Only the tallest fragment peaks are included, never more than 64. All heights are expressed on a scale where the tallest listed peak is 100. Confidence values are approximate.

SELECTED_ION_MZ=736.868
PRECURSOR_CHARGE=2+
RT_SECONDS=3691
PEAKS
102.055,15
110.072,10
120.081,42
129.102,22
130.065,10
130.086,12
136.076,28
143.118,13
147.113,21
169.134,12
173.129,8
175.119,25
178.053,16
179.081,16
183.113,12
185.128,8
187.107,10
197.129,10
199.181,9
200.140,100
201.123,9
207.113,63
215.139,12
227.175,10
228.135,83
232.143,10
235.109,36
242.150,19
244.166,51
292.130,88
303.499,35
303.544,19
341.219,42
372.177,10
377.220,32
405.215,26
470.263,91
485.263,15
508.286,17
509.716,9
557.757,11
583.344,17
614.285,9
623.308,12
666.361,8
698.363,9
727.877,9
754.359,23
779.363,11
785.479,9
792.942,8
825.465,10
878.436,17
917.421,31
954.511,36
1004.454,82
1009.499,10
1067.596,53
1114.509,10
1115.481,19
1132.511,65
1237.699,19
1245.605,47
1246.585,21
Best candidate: NLLQSYMDYLGR (99%)
Modifications: none; Chemical formula: C65H101N17O20S; Monoisotopic mass: 1471.7129 Da; Backbone bonds with an ion: 8 of 11; Protein: Peptidase U32 family protein (KB449_17300, A0ABT6TLP4); Residues: 174-185; Observed mass: 1471.721 Da
Annotated peaks: imm(Y) at 136.076, y1 at 175.119, a2 at 200.140, b2 at 228.135, y2 at 232.143, b3 at 341.219, y4 at 508.286, y9-H2O++ at 557.757, y6 at 754.359, y7 at 917.421, y8 at 1004.454, y9-H2O at 1114.509, y9-NH3 at 1115.481, y9 at 1132.511, y10 at 1245.605

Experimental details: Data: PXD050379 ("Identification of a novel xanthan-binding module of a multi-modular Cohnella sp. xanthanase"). Taxonomy: Cohnella sp. Sample conditions: strain: 56 VKM B-36720; genome: JAZDQE000000000; material: culture supernatant (secretome); extract: in-gel tryptic digest. Proteolysis: trypsin. Which instrument and fragmentation? Q Exactive HF and HCD.